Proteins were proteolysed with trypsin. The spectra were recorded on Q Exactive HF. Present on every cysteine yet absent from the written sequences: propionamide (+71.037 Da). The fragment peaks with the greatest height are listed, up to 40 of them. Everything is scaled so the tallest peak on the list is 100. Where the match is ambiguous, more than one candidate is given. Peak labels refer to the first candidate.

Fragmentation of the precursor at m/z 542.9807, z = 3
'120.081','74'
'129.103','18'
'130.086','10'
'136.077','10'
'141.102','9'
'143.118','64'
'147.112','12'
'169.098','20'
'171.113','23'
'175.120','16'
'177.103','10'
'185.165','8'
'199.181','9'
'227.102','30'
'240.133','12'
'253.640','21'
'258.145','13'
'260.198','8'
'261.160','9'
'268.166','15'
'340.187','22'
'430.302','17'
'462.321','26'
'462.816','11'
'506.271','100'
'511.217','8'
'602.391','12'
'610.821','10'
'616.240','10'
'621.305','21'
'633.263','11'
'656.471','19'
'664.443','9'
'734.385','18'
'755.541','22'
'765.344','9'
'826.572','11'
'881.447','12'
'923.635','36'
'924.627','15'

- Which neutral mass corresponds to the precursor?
  The calculation (m/z − 1.00728) × 3 returns 1625.920 Da.

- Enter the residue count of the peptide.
  Length: 16 residues.

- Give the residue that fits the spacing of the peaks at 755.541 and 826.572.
  The two peaks differ by 71.031; this matches alanine (A), residue mass 71.037.

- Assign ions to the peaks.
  {"y(1)-H2O": 129.10, "y(1)-NH3": 130.09, "y(1)": 147.11, "internal-APA": 240.13, "y(2)": 260.20, "internal-PAV": 268.17, "y(4)": 430.30, "y(9)²⁺": 462.32, "b(6)-NH3": 616.24, "b(6)": 633.26, "y(6)": 656.47, "y(7)": 755.54, "y(8)": 826.57, "y(9)": 923.64}

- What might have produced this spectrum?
  NSGSCLAPAVIIGLLK (99%)

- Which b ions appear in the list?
  b6.